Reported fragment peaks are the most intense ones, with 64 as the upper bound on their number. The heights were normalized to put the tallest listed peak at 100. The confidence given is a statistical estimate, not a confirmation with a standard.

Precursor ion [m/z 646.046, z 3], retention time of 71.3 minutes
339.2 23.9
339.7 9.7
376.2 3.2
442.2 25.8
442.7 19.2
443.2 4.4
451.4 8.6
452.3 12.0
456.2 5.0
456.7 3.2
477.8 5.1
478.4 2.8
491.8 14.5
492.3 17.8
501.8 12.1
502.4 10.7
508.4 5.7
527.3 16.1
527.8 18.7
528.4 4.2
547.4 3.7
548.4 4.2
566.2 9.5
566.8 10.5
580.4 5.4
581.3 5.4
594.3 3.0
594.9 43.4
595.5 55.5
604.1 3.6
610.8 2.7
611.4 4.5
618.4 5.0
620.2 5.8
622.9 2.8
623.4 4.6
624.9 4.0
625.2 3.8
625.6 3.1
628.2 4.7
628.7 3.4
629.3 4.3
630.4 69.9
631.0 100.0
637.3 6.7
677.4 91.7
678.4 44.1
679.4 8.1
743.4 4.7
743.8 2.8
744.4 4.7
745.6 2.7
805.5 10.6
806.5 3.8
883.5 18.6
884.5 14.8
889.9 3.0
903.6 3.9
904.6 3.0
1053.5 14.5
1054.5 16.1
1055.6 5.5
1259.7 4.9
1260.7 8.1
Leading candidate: [TMTpro]-GEITVVVEGAPEK[TMTpro], 90%
Modifications: a TMTpro tag on the N-terminus and a TMTpro tag on K13 | Molecular formula: C74[13C]14H148N16[15N]4O27 | Theoretical neutral mass: 1935.1174 Da | Bond coverage: 7 of 12 | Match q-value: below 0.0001 | Taxon: Streptomyces formicae
Fragment annotation: 339.2 [y3^2] | 451.4 [y1] | 452.3 [b6^2] | 501.8 [b7^2] | 566.2 [b8^2] | 580.4 [y2] | 594.9 [b9^2] | 630.4 [b10^2] | 677.4 [y3] | 678.4 [y3 isotope] | 805.5 [y5] | 806.5 [y5 isotope] | 903.6 [b6] | 1259.7 [b10]

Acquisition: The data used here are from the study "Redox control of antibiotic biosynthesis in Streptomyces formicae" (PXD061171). The sample comes from Streptomyces formicae. Enzymatic digestion was performed using trypsin. These are CID spectra acquired on Orbitrap Eclipse. Fragment tolerance: 0.5 m/z.